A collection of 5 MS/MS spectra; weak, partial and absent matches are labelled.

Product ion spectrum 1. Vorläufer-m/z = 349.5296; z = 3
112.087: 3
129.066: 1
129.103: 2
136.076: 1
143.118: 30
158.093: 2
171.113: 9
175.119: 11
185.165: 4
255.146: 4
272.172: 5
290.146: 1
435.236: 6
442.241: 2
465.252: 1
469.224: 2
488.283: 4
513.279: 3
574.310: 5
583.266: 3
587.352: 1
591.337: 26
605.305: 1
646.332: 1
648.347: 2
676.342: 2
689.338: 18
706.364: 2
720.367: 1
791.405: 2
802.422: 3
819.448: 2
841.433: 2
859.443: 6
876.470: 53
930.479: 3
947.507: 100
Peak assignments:
y_8 947.507
y_7 876.470
a_2 143.118
y_4 591.337
y_5-NH3 689.338
y_1 175.119
b_2 171.113
y_7-NH3 859.443
y_3 435.236
y_2 272.172
y_4-NH3 574.310
y_2-NH3 255.146
y_8-NH3 930.479
y_6-NH3 802.422
Imm-R-NH3 112.087
y_5 706.364
internal GIDR 442.241
y_1-NH3 158.093
y_6 819.448
Imm-Y 136.076
internal AG 129.066
y_8-H2O^2 465.252
Match: VAGIDRYPR 99%

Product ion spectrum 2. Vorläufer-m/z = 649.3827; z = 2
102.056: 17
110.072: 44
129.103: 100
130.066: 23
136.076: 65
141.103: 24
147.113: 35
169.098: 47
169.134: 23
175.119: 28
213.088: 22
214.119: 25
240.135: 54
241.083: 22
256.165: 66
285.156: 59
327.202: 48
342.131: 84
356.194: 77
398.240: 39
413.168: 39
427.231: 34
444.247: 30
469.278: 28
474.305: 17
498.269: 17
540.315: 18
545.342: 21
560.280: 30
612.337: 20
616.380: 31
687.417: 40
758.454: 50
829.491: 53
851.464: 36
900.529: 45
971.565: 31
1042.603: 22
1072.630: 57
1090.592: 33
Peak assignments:
y_1-H2O 129.103
b_3 256.165
internal AAAA 285.156
y_9 829.491
y_8 758.454
b_4 327.202
y_10 900.529
y_7 687.417
b_5 398.240
y_1 147.113
y_6 616.380
y_11 971.565
b_6 469.278
internal AAA 214.119
y_12 1042.603
y_5 545.342
b_7 540.315
y_4 474.305
Match: AAIAAAAAAAAAK(+57.02)AK 70%

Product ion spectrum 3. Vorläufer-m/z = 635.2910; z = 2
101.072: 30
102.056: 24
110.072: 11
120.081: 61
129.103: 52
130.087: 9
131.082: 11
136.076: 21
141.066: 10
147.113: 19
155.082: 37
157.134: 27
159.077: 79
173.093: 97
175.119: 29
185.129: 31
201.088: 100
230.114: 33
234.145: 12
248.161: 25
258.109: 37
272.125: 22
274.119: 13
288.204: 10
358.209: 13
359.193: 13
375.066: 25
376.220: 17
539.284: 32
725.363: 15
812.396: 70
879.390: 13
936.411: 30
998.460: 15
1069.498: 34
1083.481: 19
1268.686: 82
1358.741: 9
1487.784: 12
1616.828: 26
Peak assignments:
b_2 201.088
a_2 173.093
y_6 812.396
y_1-H2O 129.103
internal AE(+57.02) 258.109
y_8 1069.498
internal QT 230.114
y_4 539.284
Imm-Q 101.072
y_2 248.161
Imm-E 102.056
b_3 272.125
Imm-Y 136.076
y_1 147.113
y_3 376.220
y_5 725.363
y_7 998.460
y_3-NH3 359.193
y_3-H2O 358.209
internal SW 274.119
y_1-NH3 130.087
Match: AEAE(+57.02)SWYQTK 90%

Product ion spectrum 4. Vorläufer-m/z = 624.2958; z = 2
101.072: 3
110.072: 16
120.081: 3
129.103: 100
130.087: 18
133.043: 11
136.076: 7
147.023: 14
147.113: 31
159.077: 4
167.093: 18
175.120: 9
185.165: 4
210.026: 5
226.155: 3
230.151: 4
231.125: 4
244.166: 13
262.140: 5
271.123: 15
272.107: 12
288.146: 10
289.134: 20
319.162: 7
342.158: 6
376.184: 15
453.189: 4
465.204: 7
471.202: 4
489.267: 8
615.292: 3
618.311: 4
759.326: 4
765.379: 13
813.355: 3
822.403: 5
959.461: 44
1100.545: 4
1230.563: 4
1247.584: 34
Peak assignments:
y_1-H2O 129.103
y_8 959.461
parent 1247.584
y_1 147.113
b_2 289.134
y_1-NH3 130.087
Imm-H 110.072
b_2-H2O 271.123
y_4 376.184
y_7 765.379
b_2-NH3 272.107
a_1 133.043
y_5 489.267
y_3 319.162
b_3-H2O 465.204
internal H(+57.02)F 342.158
y_2 262.140
b_5 759.326
internal H(+57.02)FE-H2O 453.189
y_6 618.311
internal H(+57.02)FE 471.202
parent-H2O^2 615.292
Imm-F 120.081
Match: C(+57.02)KH(+57.02)FELGGDK 75%

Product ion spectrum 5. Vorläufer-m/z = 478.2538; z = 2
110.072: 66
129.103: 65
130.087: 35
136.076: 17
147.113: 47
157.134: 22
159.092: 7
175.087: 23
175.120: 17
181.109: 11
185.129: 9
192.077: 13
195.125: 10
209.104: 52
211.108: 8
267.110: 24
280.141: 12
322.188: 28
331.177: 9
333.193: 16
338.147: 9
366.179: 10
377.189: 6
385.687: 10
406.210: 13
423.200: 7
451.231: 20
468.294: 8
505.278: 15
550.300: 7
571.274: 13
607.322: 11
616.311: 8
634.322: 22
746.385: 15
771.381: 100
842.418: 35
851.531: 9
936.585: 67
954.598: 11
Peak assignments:
y_6 771.381
Imm-H 110.072
y_1-H2O 129.103
internal AH 209.104
y_1 147.113
y_1-NH3 130.087
y_7 842.418
b_3 322.188
internal HE 267.110
a_2 157.134
y_5 634.322
b_4 451.231
y_4 505.278
y_3 406.210
internal AH-CO 181.109
b_6 607.322
internal HEV 366.179
b_2 185.129
y_2-H2O 331.177
internal AHE 338.147
y_5-H2O 616.311
b_5 550.300
internal HEVG 423.200
Imm-W 159.092
y_6-H2O^2 377.189
Match: LAHEVGW(+15.99)K 75%

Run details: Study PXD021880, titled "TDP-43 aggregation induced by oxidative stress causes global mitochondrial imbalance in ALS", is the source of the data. The sample analysed here came from Mus musculus. Digestion: trypsin. Source instrument: Q Exactive HF. The software merged each recognised isotope cluster into one peak at charge 1.